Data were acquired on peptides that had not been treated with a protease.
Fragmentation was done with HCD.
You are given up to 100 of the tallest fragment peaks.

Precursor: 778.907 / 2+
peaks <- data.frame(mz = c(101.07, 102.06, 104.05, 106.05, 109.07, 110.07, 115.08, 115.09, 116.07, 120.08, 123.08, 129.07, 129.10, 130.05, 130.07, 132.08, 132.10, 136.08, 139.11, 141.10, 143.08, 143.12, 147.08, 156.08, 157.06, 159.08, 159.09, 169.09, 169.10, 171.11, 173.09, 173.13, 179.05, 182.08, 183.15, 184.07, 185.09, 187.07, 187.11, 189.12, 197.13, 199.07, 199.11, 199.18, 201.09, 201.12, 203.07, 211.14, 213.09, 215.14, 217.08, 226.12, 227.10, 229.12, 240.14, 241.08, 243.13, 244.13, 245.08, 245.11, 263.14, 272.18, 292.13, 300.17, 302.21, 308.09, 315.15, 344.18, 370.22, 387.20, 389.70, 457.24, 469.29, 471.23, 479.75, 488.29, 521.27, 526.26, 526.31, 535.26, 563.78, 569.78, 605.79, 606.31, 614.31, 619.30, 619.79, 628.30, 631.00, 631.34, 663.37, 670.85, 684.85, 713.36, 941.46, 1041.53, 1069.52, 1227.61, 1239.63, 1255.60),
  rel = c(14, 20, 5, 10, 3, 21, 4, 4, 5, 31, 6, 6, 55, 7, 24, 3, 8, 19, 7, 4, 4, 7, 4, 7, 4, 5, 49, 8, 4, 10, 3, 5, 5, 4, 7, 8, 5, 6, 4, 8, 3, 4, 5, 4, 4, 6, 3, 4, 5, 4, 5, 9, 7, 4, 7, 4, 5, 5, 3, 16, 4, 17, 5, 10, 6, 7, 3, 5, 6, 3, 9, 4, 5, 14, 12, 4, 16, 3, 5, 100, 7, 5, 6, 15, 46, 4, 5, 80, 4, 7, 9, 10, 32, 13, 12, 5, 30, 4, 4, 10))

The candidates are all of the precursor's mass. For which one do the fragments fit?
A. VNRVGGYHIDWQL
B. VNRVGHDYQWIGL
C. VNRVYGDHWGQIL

The peptide is VNRVGHDYQWIGL (B).

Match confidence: 0.99
Marked peaks: 101.07 is imm. Q; 110.07 is imm. H; 132.10 is y1; 136.08 is imm. Y; 159.09 is imm. W; 171.11 is y2-H2O; 189.12 is y2; 272.18 is int(WI-CO); 292.13 is int(YQ); 300.17 is int(WI); 302.21 is y3; 315.15 is int(QW); 370.22 is b3; 389.70 is b7^2+; 469.29 is b4; 471.23 is b8^2+; 488.29 is y4; 526.26 is b9-H2O^2+; 526.31 is b5; 535.26 is b9^2+; 619.30 is b10-H2O^2+; 619.79 is b10-NH3^2+; 628.30 is b10^2+; 663.37 is b6; 684.85 is b11^2+; 713.36 is b12^2+; 941.46 is b8; 1041.53 is a9; 1069.52 is b9; 1227.61 is a10; 1255.60 is b10